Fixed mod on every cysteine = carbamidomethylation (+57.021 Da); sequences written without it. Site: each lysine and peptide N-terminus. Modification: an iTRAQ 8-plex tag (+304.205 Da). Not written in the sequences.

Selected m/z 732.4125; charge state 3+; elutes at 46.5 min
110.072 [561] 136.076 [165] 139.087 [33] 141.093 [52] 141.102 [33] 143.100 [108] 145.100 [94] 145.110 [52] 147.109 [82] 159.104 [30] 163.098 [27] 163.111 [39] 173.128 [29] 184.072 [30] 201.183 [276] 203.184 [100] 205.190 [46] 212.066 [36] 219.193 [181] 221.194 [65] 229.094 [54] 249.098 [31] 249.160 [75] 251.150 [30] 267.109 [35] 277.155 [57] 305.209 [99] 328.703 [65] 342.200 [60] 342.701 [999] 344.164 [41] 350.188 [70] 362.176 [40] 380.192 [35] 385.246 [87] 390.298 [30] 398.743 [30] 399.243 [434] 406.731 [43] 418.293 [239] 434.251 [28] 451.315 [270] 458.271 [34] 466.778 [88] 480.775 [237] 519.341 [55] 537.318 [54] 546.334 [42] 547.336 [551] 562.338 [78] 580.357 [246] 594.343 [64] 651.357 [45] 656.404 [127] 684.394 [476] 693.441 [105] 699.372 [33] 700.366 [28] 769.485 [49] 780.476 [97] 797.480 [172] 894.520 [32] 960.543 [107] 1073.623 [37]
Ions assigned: immonium H (110.07); immonium Y (136.08); NN internal (229.09); EH-H2O internal (249.10); LY-CO internal (249.16); HL internal (251.15); EH internal (267.11); LY internal (277.16); cleaved tag (305.21); b3++ (342.70); EHL internal (380.19); a1 (390.30); b4++ (399.24); b1 (418.29); y1 (451.32); b5++ (480.78); a2 (519.34); b6++ (537.32); b2 (547.34); y2 (580.36); b7++ (594.34); b8++ (651.36); a3 (656.40); b3 (684.39); y3 (693.44); b9-H2O++ (699.37); a4 (769.49); y4 (780.48); b4 (797.48); y5 (894.52); b5 (960.54); b6 (1073.62)
Peptide call: LEHLYLNNNSIEK
Estimated confidence: 0.99
Precursor mass error: -2.3 ppm | Intensity explained: 73% | Bonds covered: 12 of 12 | Source protein: Prolargin (PRELP, P51888) | Residues: 313-325 | Species: Homo sapiens | Measured neutral mass: 2194.216 Da

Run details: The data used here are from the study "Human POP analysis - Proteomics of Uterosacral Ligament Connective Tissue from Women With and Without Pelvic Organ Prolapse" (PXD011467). The sample was taken from Homo sapiens. Conditions of this sample: material: uterosacral ligament connective tissue. Digestion protease: trypsin. Instrument | Q Exactive.